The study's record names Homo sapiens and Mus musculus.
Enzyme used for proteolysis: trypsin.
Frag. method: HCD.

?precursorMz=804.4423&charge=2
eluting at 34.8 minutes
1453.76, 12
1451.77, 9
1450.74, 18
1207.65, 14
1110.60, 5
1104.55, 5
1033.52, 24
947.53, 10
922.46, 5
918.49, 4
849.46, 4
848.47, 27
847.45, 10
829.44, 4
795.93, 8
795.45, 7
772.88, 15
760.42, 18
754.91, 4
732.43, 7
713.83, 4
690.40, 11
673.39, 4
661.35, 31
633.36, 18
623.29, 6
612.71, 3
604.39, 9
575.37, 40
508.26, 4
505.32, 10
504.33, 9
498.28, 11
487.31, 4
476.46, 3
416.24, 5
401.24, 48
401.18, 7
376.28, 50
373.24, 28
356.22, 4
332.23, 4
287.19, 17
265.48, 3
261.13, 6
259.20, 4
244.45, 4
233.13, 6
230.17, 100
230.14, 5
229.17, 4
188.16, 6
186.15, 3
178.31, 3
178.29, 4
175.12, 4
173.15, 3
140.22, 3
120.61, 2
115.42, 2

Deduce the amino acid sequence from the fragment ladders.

Precursor m/z 804.4423 at 2+ works out to 1606.870 Da neutral mass.

y series, reading in from the C-terminus, initial value water plus a proton (19.018):
y1 376.28: +357.26 = K(+229.16)
y2 504.33: +128.05 = Q
y3 575.37: +71.04 = A
y4 690.40: +115.03 = D
y6 848.47: +158.07 = a gap consistent with A + S, or G + T
y7 947.53: +99.06 = V
y8 1110.60: +163.07 = Y
y9 1207.65: +97.05 = P
Final y -> MH+: 400.23 = a gap consistent with G + N, after taking off the terminal +229.16

b ions in order from the N-terminus, measured from a proton (1.007):
b1 287.19: +286.18 = G with the terminal +229.16
b2 401.24: +114.05 = N
b3 498.28: +97.04 = P
b4 661.35: +163.07 = Y
b5 760.42: +99.07 = V
b6 847.45: +87.03 = S
b7 918.49: +71.04 = A
b8 1033.52: +115.03 = D
b9 1104.55: +71.03 = A
From the last b ion to the whole peptide (MH+ - H2O): 485.32 = a gap consistent with K(+229.16) + Q

Matched to (+229.16)-GNPYVSADAQK(+229.16), 1606.872 Da calc.

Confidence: firm
Ion assignments: 230.17 [intact tag] | 233.13 [int. PY-CO] | 259.20 [a1+] | 261.13 [int. PY] | 287.19 [b1+] | 373.24 [a2+] | 376.28 [y1+] | 401.24 [b2+] | 487.31 [y2-NH3+] | 498.28 [b3+] | 504.33 [y2+] | 575.37 [y3+] | 633.36 [a4+] | 661.35 [b4+] | 690.40 [y4+] | 760.42 [b5+] | 795.45 [prec-H2O++] | 795.93 [prec-NH3++] | 829.44 [b6-H2O+] | 847.45 [b6+] | 848.47 [y6+] | 918.49 [b7+] | 947.53 [y7+] | 1033.52 [b8+] | 1104.55 [b9+] | 1110.60 [y8+] | 1207.65 [y9+]